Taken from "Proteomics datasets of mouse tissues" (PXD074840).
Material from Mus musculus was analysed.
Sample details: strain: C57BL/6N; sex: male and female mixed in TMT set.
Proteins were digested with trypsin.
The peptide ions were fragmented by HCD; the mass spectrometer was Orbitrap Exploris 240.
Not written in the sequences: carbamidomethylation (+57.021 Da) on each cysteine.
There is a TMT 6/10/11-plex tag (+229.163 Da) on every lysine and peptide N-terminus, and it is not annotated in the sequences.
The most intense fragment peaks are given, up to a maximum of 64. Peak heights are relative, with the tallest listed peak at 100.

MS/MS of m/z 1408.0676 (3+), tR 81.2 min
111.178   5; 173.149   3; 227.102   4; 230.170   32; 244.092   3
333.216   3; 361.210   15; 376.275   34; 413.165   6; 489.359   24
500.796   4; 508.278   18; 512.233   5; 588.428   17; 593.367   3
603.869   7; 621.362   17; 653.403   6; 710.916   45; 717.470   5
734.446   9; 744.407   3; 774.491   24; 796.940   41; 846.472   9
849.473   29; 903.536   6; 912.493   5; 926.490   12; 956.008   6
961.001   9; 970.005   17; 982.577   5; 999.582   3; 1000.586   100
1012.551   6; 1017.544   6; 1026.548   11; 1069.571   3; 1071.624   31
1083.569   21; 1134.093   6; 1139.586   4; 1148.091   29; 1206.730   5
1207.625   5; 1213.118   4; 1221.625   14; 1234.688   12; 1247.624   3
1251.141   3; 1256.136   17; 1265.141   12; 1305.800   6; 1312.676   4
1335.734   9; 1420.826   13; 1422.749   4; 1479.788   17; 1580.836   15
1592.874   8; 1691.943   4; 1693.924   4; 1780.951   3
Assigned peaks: y1 at 376.28, y2 at 489.36, y3 at 588.43, y4 at 717.47, y5 at 774.49, y6 at 903.54, y7 at 1000.59, y7++ at 500.80, y8 at 1071.62, y9 at 1234.69, y10 at 1335.73, y12 at 1479.79, y13 at 1580.84, y14 at 1693.92, y15 at 1780.95, b1 at 361.21, b2 at 508.28, b3 at 621.36, b4 at 734.45, b5 at 849.47, b6 at 1206.73, b6++ at 603.87, b7 at 1305.80, b7++ at 653.40, b8 at 1420.83, b8++ at 710.92, b10 at 1592.87, b10++ at 796.94, b11 at 1691.94, b11++ at 846.47, b12++ at 926.49, b13++ at 970.01, b14++ at 1026.55, b15++ at 1083.57, b16++ at 1148.09, b17++ at 1221.63, b18++ at 1265.14, y7-H2O at 982.58, y16-NH3++ at 956.01, y19-NH3++ at 1134.09, b13-H2O++ at 961.00, b14-H2O++ at 1017.54, b16-NH3++ at 1139.59, b17-NH3++ at 1213.12, b18-H2O++ at 1256.14, b19-H2O++ at 1312.68, a1 at 333.22, a3 at 593.37, internal PE at 227.10, internal NE at 244.09, internal PEGE at 413.17, internal PEGEV at 512.23, tag ion at 230.17
Sequences that fit:
  MFIIDKVDGDVCSLNEFSITGSTYAPEGEVLK | 99%
Mods: only the fixed ones
Elemental formula: C180[13C]12H304N39[15N]3O59S2
Calculated monoisotopic mass: 4221.1834 Da
Precursor error: -0.6 ppm
Matched intensity: 95%
Backbone bonds with an ion: 29 of 31
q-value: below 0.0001
From protein: Sarcoplasmic/endoplasmic reticulum calcium ATPase 1 (Atp2a1, Q8R429)
Position in protein: 366-397
Taxon: Mus musculus
Order not shown by the fragments: G9-D10, G21-S22